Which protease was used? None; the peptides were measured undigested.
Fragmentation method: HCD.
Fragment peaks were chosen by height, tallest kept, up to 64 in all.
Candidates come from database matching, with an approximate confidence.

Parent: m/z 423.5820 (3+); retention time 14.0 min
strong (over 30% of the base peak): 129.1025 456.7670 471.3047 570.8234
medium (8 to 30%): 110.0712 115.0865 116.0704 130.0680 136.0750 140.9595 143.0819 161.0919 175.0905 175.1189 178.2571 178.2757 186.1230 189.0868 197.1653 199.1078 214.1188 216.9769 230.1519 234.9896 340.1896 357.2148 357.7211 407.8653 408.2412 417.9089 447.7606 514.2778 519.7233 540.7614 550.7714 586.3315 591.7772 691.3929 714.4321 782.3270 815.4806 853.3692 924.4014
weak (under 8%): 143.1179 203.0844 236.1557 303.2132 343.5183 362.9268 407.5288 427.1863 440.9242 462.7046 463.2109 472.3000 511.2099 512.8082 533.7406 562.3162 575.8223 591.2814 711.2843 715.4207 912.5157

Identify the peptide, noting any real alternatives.
KLDPTKEKRGP - 99%

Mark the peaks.
116.0704: y1, 586.3315: y5, 714.4321: y6, 357.7211: y6(2+), 815.4806: y7, 408.2412: y7(2+), 912.5157: y8, 456.7670: y8(2+), 514.2778: y9(2+), 570.8234: y10(2+), 357.2148: b3, 447.7606: y8-H2O(2+), 562.3162: y10-NH3(2+), 340.1896: b3-NH3, 417.9089: prec-NH3(3+)

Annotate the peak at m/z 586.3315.
The signal at m/z 586.3315 corresponds to y5, namely the last 5 residues (EKRGP), charge 1+.

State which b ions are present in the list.
b3.

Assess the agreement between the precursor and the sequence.
m/z (calc) = 423.5822; error = -0.5 ppm.